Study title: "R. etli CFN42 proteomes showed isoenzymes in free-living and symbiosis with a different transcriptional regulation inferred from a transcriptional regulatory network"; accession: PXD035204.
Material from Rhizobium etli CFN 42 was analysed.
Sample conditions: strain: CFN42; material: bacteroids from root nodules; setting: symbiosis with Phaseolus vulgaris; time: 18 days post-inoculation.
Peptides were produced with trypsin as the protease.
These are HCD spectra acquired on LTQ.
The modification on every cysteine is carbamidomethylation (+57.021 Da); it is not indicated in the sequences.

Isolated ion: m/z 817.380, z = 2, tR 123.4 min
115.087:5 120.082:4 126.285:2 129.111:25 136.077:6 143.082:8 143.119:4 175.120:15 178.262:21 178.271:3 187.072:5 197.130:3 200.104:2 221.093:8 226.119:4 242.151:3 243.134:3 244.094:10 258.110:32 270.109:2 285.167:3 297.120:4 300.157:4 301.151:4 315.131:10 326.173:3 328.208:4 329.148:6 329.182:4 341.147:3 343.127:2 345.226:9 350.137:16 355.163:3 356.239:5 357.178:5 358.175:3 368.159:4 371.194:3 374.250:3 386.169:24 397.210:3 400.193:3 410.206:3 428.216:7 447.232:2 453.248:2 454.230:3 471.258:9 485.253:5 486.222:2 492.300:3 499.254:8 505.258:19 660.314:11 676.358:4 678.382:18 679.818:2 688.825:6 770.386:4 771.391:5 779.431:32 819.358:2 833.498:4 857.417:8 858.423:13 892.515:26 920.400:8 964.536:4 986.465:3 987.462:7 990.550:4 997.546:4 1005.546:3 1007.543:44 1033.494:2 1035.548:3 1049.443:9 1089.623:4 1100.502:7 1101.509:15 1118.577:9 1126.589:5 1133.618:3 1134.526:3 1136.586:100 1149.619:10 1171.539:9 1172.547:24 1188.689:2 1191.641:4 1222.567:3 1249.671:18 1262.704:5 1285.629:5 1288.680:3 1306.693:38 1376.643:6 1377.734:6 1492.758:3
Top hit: YGEIANESGIDFYR, probable
Share of listed intensity explained: 10% | Bonds covered: 9 of 13 | Protein match: Probable sarcosine oxidase protein (RHE_CH02857, Q2K6B1) | Location: 78-91 | Measured neutral mass: 1632.745 Da | Residues the ladder does not order: Y1-G2, G9-D11, F12-Y13
Peak labels:
120.08	immonium F
136.08	immonium Y
175.12	y1
221.09	b2
350.14	b3
485.25	y3
770.39	y6
857.42	y7
986.47	y8
1100.50	y9
1171.54	y10